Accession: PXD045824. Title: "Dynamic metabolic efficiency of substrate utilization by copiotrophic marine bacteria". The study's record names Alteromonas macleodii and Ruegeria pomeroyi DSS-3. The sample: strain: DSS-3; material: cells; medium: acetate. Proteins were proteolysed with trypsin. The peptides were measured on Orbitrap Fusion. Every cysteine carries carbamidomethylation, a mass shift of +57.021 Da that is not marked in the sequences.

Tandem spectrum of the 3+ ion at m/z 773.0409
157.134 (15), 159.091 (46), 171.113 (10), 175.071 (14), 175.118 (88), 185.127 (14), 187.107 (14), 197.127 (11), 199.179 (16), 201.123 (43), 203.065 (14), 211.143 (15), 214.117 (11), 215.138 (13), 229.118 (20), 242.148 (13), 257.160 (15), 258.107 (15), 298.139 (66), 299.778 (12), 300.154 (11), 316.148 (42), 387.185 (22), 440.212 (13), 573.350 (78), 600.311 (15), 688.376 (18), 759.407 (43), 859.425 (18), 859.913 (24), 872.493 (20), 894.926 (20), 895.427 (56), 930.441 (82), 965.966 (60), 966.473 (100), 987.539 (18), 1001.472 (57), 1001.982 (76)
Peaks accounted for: 175.118: y1 +R, 573.350: y4 +WLV, 688.376: y5 +D, 759.407: y6 +A, 872.493: y7 +L, 894.926: y17²⁺, 930.441: y18²⁺ +A, 965.966: y19²⁺ +A, 1001.472: y20²⁺ +A, 203.065: b2 +DS, 316.148: b3 +L, 387.185: b4 +A, 257.160: y2-NH3, 298.139: b3-H2O, 440.212: b5-H2O, 175.071: a2, 157.134: int LA-CO, 185.127: int LA, 201.123: int SL, 214.117: int AAA, 300.154: int LAD, 159.091: imm(W), 966.473: y19²⁺+i, 1001.982: y20²⁺+i
Best match: DSLAAAAGSGFSTATDLADWLVR with a sodium ion in place of a proton (+21.982 Da) (unlocalised)
Confidence: 90%
From protein: Argininosuccinate lyase (argH, Q5LXC0); Protein's organism: Ruegeria pomeroyi; Neutral mass: 2316.101 Da